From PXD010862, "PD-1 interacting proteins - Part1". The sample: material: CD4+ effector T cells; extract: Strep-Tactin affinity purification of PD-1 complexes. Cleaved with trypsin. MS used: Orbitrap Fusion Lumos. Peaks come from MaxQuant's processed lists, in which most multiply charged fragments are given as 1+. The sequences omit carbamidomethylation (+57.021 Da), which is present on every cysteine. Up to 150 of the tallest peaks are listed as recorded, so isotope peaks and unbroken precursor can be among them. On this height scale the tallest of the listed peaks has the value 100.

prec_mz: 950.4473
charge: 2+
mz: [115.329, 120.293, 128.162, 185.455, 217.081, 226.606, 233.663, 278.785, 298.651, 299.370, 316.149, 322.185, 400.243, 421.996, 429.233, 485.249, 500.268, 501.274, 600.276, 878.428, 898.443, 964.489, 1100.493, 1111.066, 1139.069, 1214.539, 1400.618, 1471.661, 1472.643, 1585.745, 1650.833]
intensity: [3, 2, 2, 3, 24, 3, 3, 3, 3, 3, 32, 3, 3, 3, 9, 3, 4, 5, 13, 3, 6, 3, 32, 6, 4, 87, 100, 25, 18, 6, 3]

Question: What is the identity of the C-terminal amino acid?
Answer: Arginine, symbol R.

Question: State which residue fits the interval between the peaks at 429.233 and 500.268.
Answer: Difference 71.035, in line with alanine (A) (residue mass 71.037).

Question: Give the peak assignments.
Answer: y(11) = 1400.618, y(10) = 1214.539, b(3) = 316.149, y(9) = 1100.493, y(12) = 1471.661, b(2) = 217.081, y(4) = 600.276, b(4) = 429.233, y(7) = 898.443, b(5) = 500.268, y(2) = 322.185, y(3) = 485.249

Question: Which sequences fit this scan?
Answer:
1. SEVLAWNSDNLADYFR [very high, 99%]